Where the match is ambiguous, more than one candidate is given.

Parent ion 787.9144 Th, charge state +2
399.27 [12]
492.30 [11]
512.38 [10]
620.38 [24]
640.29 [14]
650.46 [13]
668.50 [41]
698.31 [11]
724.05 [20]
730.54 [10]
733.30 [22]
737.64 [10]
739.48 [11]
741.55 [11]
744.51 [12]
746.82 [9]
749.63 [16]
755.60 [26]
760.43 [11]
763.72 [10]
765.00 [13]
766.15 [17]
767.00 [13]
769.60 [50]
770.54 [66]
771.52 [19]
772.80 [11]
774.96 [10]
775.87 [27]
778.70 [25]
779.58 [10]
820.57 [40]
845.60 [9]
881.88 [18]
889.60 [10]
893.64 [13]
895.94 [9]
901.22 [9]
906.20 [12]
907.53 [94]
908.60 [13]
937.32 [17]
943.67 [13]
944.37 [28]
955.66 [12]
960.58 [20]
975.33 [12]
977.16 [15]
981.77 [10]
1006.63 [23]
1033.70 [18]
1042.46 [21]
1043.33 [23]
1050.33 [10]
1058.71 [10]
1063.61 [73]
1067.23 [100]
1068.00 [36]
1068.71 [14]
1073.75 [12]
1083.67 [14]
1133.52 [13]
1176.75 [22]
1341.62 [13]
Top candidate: GLDIIGVSSLQDAMR (firm, 99%)
Modifications: none; Chemical formula: C66H115N19O23S; Precursor error: +0.5 ppm; Intensity explained: 32%; Bond coverage: 7 of 14; Protein's organism: Butyrivibrio fibrisolvens
Matched peaks: b4 = 399.27, y4 = 492.30, b5 = 512.38, y5 = 620.38, b7-H2O = 650.46, b7 = 668.50, b8 = 755.60, y7 = 820.57, y8 = 907.53, y8 13C = 908.60, b10 = 955.66, y9 = 1006.63, y10 = 1063.61, b11 = 1083.67, y11 = 1176.75

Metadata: The sample: medium: YCFA medium. Proteolytic enzyme: trypsin. Fragmented using CID. The fragment scans are low resolution (about ±0.5 m/z).